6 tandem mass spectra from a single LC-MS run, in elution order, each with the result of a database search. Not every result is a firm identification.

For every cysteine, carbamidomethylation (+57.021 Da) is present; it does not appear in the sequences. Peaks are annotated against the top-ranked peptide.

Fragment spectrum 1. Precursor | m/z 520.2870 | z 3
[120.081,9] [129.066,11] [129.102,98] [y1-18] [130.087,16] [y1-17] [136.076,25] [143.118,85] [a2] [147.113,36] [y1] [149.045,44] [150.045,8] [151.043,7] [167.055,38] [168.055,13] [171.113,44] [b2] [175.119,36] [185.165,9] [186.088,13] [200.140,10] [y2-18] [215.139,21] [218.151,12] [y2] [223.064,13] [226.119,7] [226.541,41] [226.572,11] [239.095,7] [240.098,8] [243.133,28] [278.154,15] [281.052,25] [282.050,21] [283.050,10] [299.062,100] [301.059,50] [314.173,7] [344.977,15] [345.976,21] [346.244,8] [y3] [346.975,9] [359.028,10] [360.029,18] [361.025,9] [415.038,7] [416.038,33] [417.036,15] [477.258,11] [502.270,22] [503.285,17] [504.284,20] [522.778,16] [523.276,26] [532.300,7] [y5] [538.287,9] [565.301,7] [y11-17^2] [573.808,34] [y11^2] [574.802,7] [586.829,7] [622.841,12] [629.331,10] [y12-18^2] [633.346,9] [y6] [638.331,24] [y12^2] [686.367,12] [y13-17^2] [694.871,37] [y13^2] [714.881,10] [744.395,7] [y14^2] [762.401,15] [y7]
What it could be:
1. AVLEGANK[+14.0157]ETADKAK	0.55
2. AVLE[+14.0157]GANKETADKAK	0.15

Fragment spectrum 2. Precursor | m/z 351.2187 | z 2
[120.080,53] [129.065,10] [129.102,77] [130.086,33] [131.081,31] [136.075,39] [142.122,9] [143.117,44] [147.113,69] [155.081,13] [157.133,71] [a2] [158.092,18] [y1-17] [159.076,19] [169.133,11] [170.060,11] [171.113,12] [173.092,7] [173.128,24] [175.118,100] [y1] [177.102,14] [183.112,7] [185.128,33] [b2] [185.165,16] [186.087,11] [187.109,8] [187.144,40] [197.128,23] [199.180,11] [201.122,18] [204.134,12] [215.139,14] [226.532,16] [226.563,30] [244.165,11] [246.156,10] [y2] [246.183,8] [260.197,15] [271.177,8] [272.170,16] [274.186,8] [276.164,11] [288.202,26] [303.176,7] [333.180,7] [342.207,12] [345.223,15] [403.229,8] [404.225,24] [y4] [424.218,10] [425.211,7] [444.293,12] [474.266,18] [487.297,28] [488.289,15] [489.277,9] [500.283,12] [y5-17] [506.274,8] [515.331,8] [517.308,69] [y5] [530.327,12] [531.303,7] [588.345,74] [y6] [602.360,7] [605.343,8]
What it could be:
1. IALGTAR	0.35

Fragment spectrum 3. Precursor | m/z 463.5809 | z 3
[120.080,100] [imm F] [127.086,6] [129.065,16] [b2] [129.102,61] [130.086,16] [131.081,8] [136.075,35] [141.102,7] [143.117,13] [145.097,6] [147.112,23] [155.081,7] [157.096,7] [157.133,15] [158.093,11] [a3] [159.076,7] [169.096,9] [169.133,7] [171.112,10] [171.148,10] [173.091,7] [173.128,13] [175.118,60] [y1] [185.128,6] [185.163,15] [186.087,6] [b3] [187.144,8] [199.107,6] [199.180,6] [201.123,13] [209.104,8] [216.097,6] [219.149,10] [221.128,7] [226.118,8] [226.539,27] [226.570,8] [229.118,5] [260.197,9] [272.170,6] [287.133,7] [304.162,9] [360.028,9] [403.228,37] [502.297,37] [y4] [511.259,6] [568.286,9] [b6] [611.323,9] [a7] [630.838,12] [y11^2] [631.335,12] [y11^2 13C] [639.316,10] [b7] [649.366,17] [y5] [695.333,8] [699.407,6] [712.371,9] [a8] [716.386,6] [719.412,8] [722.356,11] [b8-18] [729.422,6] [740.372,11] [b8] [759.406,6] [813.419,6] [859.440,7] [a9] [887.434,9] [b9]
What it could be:
1. GAGRPEATFALE[+14.0157]R	0.25
2. GAGRPEATFAIE[+14.0157]R	0.25

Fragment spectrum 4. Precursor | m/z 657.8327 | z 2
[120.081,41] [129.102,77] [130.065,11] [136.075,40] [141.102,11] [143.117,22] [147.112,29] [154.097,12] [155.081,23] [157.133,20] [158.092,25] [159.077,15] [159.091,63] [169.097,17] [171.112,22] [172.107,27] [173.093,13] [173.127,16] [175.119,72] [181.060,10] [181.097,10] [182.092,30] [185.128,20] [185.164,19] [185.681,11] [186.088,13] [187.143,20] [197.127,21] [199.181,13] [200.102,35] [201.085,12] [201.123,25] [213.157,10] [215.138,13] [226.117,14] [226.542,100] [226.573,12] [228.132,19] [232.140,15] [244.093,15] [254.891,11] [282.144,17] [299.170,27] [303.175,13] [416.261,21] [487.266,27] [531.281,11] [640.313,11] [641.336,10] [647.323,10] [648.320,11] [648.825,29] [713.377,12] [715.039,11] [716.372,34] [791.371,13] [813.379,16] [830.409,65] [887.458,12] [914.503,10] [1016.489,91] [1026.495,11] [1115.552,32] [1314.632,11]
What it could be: no reliable match

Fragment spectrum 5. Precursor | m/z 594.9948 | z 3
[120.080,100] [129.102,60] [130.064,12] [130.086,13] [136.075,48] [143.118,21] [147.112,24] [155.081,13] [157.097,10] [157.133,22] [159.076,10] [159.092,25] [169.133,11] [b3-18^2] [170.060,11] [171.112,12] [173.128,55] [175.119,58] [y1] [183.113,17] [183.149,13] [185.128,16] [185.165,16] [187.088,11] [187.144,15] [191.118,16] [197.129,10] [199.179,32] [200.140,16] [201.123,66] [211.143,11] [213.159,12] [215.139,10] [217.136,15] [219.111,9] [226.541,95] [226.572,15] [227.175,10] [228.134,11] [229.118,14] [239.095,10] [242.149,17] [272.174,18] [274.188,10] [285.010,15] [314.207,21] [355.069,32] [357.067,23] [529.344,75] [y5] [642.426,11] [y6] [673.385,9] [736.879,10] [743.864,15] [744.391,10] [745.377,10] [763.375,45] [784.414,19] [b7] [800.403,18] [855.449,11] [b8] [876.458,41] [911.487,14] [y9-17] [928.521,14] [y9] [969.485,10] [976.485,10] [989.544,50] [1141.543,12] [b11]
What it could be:
1. KLLDQ[+0.9840]GQAGDNIGALIR	0.40
2. KLLDQGQ[+0.9840]AGDNIGALIR	0.40

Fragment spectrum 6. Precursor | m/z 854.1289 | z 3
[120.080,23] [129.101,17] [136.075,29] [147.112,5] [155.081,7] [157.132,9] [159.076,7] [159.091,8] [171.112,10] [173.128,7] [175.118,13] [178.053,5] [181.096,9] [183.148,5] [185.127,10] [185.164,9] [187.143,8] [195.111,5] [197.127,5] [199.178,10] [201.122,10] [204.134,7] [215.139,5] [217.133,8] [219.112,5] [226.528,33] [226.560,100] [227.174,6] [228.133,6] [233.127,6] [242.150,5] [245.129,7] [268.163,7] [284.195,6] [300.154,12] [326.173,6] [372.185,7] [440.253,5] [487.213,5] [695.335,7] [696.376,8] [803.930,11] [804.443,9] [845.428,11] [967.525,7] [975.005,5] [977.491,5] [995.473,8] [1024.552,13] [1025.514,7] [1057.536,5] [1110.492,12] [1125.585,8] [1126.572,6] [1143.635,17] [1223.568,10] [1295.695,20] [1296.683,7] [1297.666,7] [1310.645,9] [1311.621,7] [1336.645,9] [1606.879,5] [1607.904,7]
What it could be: unassigned

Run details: Sample conditions: material: tomb wall material. The protease used was trypsin. Data were collected on Orbitrap Exploris 480.